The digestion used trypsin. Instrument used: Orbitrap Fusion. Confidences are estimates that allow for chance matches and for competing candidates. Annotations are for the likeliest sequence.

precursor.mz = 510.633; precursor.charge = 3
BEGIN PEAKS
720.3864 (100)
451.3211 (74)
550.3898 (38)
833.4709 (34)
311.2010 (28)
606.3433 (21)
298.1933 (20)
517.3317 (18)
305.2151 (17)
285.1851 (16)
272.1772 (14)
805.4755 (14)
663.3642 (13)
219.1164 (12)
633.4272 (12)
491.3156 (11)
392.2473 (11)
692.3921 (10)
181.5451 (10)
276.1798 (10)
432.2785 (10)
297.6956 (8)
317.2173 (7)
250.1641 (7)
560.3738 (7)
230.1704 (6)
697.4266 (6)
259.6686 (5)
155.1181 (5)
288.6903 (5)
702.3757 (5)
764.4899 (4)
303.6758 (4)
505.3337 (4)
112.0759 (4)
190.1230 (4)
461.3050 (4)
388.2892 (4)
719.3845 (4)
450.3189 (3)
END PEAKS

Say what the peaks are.
451.32 -> y(1) | 550.39 -> y(2) | 697.43 -> y(3) | 392.25 -> b(1) | 491.32 -> b(2) | 606.34 -> b(3) | 663.36 -> b(4) | 720.39 -> b(5) | 833.47 -> b(6) | 633.43 -> y(3)-64 | 702.38 -> b(5)-18 | 692.39 -> a(5) | 805.48 -> a(6) | 305.22 -> whole tag

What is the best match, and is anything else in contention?
(+304.21)-SVDGGLM(+15.99)VK(+304.21)
Estimated confidence: confident